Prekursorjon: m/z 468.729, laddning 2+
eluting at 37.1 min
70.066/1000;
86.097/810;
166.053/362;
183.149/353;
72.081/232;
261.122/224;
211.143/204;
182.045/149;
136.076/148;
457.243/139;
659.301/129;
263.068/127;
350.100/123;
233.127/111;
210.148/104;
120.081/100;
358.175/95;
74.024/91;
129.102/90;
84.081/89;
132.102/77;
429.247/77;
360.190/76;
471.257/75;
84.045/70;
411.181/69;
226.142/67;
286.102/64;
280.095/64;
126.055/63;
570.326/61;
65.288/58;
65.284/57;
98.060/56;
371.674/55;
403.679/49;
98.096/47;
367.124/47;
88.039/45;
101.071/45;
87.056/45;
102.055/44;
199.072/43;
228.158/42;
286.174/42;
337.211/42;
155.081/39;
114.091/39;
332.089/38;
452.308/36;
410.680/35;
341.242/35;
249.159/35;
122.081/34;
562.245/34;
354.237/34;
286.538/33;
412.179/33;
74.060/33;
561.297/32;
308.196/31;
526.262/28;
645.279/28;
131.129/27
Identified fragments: y(1) +M(ox) (166.053), y(2) +N (280.095), y(3) +S (367.124), b(2) +LP (211.143), b(3) +P (308.196), b(4) +Y (471.257), b(5) +V (570.326), y(1)-CH4SO (102.055), y(2)-NH3 (263.068), y(3)-NH3 (350.100), a(2) (183.149), internal-PY-CO (233.127), internal-PY (261.122), internal-PPY (358.175), internal-PYV (360.190), internal-PPYV (457.243), P immonium (70.066), V immonium (72.081), L/I immonium (86.097), N immonium (87.056), Y immonium (136.076)
Leading candidate: LPPYVSNM(ox) [0.99]
Modifications: oxidation on M8
Elemental formula: C42H65N9O13S
Share of listed intensity explained: 65%
Bond coverage: 6 of 7
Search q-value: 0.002
Organism: Homo sapiens
Order not shown by the fragments: L1-P2

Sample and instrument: The specimen is from Homo sapiens. Sample conditions: material: kidney tumour tissue; clinical group: renal cell carcinoma; extract: HLA class I immunopeptides (W6/32 immunoprecipitation); fraction: 3. No protease was added before measurement. The experiment used Q Exactive HF as its mass spectrometer.